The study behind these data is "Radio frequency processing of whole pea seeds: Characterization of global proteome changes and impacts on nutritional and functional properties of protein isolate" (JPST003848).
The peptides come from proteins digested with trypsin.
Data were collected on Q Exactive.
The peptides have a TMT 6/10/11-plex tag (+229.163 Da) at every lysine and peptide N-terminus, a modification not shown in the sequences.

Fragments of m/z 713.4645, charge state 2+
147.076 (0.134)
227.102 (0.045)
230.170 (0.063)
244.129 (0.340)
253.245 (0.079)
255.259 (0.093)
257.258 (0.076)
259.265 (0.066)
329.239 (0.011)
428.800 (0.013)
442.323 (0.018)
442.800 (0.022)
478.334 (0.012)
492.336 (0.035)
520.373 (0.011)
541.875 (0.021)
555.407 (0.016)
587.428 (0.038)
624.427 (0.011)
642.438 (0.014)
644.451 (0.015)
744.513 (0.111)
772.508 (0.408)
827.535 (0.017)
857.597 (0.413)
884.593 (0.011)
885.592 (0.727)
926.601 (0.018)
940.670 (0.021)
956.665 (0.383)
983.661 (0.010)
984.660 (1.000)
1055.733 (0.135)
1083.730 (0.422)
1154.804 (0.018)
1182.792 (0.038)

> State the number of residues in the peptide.
9 amino acid residues.

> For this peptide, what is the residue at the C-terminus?
Q (glutamine).

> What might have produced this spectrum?
KGQLVVVPQ 99%

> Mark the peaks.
{"y_1": 147.076, "y_2-NH3": 227.102, "whole tag": 230.170, "y_2": 244.129, "b_1": 587.428, "b_2": 644.451, "a_3": 744.513, "b_3": 772.508, "a_4": 857.597, "b_4": 885.592, "a_5": 956.665, "b_5": 984.660, "a_6": 1055.733, "b_6": 1083.730, "a_7": 1154.804, "b_7": 1182.792}

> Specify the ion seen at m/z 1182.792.
The peak at m/z 1182.792 comes from b_7, that is, the first 7 residues (KGQLVVV), charge 1+.

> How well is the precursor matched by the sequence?
Calculated m/z 713.4633 implies an error of +1.7 ppm.